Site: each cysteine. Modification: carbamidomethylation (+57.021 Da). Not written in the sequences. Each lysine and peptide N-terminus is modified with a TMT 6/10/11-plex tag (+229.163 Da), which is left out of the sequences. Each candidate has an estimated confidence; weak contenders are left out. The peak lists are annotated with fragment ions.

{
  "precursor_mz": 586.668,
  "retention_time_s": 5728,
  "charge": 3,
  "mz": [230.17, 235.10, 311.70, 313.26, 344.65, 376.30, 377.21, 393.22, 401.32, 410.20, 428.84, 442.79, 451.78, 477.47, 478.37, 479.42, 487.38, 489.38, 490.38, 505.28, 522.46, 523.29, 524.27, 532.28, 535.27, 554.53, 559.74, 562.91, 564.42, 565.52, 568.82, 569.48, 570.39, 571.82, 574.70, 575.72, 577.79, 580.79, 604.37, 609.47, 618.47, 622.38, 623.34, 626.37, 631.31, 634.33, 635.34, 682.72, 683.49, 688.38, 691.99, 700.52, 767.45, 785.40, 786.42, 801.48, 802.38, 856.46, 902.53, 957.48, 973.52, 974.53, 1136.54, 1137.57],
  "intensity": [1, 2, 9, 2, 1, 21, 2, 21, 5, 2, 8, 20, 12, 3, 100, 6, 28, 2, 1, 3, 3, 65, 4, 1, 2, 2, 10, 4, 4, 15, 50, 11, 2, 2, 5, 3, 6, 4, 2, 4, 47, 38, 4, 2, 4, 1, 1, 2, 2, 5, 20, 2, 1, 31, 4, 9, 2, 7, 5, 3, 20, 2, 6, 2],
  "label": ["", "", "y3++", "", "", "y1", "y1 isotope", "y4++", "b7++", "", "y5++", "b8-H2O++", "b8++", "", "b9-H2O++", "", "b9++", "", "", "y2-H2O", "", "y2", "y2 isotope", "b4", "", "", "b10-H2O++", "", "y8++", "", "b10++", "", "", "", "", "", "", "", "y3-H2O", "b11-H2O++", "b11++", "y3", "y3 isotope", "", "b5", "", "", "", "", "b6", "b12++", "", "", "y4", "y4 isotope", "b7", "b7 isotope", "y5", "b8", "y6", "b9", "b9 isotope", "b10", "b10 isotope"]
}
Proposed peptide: GSSAVGLTAYVM[+15.9949]K
ID confidence: secure
Close rivals: none in contention
Monoisotopic mass: 1756.9799 Da | Matched intensity: 87% | Bond coverage: 9 of 12 | From protein: DNA replication licensing factor MCM4 (MCM4, P33991) | Residues: 537-549 | Protein's organism: Homo sapiens | Neutral mass: 1756.982 Da | Residues whose order the peaks leave open: G1-A4

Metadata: Origin (species): Homo sapiens. The peptides come from proteins digested with trypsin. Note that the data were acquired on Orbitrap Fusion Lumos with CID fragmentation. The fragment scans are low resolution (about ±0.5 m/z).